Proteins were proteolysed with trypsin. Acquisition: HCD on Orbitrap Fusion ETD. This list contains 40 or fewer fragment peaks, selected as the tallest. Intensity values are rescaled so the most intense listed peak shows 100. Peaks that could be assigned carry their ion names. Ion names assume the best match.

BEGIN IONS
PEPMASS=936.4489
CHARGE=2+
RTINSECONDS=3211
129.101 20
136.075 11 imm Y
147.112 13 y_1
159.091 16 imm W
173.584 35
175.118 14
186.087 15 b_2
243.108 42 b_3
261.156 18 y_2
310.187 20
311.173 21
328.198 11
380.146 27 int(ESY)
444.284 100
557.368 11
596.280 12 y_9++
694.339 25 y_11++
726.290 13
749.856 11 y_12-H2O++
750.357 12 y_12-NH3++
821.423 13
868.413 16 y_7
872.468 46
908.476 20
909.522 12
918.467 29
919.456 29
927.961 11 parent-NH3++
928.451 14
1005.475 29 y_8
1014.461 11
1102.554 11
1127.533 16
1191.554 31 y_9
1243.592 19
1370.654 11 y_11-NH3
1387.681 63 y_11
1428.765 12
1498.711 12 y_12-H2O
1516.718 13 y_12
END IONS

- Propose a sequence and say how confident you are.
  ANGIEPVWHDESYLNK (confidence 0.99)

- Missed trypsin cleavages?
  It has none.

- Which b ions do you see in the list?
  b2 and b3.

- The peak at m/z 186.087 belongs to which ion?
  m/z 186.087 is assigned as b_2, that is, the first 2 residues (AN), charge 1+.

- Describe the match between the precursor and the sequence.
  We calculate m/z 936.4498, so the error is -0.9 ppm.